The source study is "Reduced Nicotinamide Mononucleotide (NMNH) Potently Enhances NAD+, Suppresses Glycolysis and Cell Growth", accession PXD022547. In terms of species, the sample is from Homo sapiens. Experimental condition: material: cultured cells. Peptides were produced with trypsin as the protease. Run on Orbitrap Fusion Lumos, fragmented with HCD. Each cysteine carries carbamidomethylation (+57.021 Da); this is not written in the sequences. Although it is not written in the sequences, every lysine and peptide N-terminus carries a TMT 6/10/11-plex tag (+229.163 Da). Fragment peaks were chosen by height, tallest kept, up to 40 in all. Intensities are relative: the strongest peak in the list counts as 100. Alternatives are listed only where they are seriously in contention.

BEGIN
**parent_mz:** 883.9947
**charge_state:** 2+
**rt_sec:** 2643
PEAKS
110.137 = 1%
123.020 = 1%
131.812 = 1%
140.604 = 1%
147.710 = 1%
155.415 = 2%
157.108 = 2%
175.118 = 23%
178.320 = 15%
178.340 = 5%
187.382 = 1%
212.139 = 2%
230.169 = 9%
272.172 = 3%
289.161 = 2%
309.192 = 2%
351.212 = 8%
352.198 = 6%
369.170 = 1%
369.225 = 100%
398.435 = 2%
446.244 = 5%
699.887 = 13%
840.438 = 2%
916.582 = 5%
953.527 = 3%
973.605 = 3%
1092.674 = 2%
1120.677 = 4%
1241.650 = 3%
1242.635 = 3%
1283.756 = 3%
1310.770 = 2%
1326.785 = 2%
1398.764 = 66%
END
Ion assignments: y1 +R (175.118), y2 +P (272.172), y3 +P (369.225), b2 +SE (446.244), b4 +IK (916.582), b5 +G (973.605), b6 +F (1120.677), b8 +YD (1398.764), b8 2+ (699.887), y1-H2O (157.108), y3-H2O (351.212), y3-NH3 (352.198), a6 (1092.674), cleaved tag (230.169)
Shortlist:
1. SEIKGFYDPPR (confidence 99%)
Mods: only the fixed ones
Explained intensity: 81%
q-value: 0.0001
Organism: Homo sapiens
Measured neutral mass: 1765.975 Da
Residues the ladder does not order: S1-E2, I3-K4, Y7-D8